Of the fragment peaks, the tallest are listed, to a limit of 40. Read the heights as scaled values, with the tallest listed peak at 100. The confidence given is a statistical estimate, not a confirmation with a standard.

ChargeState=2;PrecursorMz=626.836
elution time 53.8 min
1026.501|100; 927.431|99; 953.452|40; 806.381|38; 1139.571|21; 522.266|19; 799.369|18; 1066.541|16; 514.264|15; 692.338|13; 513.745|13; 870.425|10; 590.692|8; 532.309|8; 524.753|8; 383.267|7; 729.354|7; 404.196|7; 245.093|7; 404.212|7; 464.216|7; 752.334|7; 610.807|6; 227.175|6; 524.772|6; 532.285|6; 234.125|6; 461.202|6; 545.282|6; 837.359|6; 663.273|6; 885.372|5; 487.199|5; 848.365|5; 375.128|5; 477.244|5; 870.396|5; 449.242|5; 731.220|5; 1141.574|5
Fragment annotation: y9 at 1026.501, y8 at 927.431, y10 at 1139.571, y4 at 522.266, y6 at 799.369, y9++ at 513.745, y7 at 870.425, b4 at 383.267, y8++ at 464.216, b2 at 227.175
Best hit: LLVGANYNFNK
Match probability: 0.99
Close rivals: n/a
Mods: none
Calculated mass: 1251.6612 Da
Explained intensity: 52%
Bond coverage: 6 of 10
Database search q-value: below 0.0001
Protein's organism: Flavobacterium johnsoniae
Order taken from the database: N6-Y7, N8-K11
Apparently also in the isolation window: STLFNC[+57.0215]LSNAK [z=2] - y5 at 532.309, y6 at 692.338, y7 at 806.381, y8 at 953.452

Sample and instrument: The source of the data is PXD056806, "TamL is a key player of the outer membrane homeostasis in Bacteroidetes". The sample originates from Flavobacterium johnsoniae. Digestion enzyme: trypsin. Spectra were acquired on timsTOF Pro.